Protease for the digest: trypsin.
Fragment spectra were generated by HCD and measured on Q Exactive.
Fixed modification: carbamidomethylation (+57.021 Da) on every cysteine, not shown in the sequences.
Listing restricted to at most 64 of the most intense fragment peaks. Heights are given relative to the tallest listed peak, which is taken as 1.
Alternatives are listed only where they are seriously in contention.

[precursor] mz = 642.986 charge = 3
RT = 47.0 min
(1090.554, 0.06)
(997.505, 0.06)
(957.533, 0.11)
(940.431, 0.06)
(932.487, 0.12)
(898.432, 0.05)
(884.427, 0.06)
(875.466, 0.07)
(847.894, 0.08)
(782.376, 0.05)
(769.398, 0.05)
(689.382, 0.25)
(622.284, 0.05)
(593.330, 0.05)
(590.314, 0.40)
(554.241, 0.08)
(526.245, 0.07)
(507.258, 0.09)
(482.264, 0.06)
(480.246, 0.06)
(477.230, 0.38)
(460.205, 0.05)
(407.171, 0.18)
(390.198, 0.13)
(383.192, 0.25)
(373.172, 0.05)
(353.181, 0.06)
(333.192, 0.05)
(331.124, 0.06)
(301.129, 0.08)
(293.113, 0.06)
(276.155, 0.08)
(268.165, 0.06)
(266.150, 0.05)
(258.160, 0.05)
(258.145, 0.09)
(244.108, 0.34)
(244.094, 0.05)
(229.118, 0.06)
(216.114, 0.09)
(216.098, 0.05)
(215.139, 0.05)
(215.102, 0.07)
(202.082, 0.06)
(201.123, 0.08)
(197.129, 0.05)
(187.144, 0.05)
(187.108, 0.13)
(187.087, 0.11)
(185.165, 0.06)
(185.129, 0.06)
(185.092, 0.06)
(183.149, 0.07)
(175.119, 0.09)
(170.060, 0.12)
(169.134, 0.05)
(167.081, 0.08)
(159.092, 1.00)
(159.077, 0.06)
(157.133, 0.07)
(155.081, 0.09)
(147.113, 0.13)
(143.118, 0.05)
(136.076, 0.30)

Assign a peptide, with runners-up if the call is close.
WGYFPSVSAGWVISNEK, 99%

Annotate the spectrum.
{"159.09": "Imm-W", "590.31": "y5", "477.23": "y4", "244.11": "b2", "136.08": "Imm-Y", "689.38": "y6", "407.17": "b3", "147.11": "y1", "187.11": "int. SV", "390.20": "y3", "932.49": "y8", "187.09": "y3-NH3++", "216.11": "a2", "258.15": "y2-H2O", "554.24": "b4", "167.08": "int. PS-H2O", "276.16": "y2", "201.12": "int. IS", "526.25": "a4", "875.47": "y7", "185.09": "int. PS", "1090.55": "y10", "331.12": "int. SNE", "159.08": "int. SA", "202.08": "int. SN", "216.10": "int. SAG", "460.21": "y4-NH3", "373.17": "y3-NH3", "244.09": "int. NE"}

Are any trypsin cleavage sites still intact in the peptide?
The peptide contains none.